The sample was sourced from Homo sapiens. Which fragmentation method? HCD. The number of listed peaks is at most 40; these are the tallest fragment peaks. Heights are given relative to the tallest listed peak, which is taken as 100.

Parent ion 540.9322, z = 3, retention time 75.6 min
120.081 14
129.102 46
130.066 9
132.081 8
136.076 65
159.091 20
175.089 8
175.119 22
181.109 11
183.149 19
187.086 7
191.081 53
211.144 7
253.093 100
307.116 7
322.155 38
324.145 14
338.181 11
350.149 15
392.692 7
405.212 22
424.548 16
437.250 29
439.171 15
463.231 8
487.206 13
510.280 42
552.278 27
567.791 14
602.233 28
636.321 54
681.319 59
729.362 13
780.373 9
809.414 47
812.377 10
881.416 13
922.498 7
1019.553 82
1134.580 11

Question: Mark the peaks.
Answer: internal HD = 253.09 | y8 = 1019.55 | Imm-Y = 136.08 | y5 = 681.32 | y10++ = 636.32 | y6 = 809.41 | y8++ = 510.28 | a2 = 322.16 | y3 = 437.25 | b4 = 602.23 | y4 = 552.28 | y6++ = 405.21 | y1 = 175.12 | Imm-W = 159.09 | internal PI-CO = 183.15 | y10+++ = 424.55 | b2 = 350.15 | internal WHD = 439.17 | internal WH = 324.15 | y9++ = 567.79 | y11++ = 729.36 | b3 = 487.21 | y9 = 1134.58 | y2 = 338.18 | b6 = 812.38 | internal HDPI = 463.23 | internal PI = 211.14 | y7 = 922.50

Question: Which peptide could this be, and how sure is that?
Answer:
1) YWHDPIKEDVYR (99%)